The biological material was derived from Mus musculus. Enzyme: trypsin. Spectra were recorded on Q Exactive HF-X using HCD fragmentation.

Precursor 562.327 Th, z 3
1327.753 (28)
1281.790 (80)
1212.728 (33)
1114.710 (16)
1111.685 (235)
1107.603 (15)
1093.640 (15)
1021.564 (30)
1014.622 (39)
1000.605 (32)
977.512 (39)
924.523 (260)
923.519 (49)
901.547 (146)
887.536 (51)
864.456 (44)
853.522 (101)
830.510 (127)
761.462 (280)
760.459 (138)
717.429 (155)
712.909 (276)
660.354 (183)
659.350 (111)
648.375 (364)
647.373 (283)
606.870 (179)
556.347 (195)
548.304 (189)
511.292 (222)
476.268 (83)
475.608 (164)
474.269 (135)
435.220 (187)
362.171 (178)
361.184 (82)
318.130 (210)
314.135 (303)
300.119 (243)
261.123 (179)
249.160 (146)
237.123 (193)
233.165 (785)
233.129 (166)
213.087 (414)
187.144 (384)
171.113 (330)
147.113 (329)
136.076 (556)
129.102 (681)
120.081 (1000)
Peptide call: LFPDTPLALEANKKK [0.99]
PTMs: none
Chemical formula: C78H129N19O22
Explained intensity: 44%
Cleavages seen: 9 of 14
Protein: Interleukin enhancer-binding factor 3 (Ilf3, Q9Z1X4)
Residues: 588-602
Precursor neutral mass: 1683.959 Da
Residues the ladder does not order: L1-F2, E10-K14
Annotation: imm(F) at 120.081 | y1-H2O at 129.102 | y1 at 147.113 | a2 at 233.165 | internal PDT at 314.135 | y13+++ at 475.608 | y10++ at 556.347 | y11++ at 606.870 | y13++ at 712.909 | y6 at 717.429 | y7 at 830.510 | y8 at 901.547 | y9 at 1014.622 | y10 at 1111.685 | y11 at 1212.728 | y12 at 1327.753
Further peaks fit a co-eluting peptide: TPYIVLSGSGK, charge 2, m/z 561.31; its peaks: b3 at 362.171 | y5 at 435.220 | y6 at 548.304 | y7 at 647.373 | y8 at 760.459 | y9 at 923.519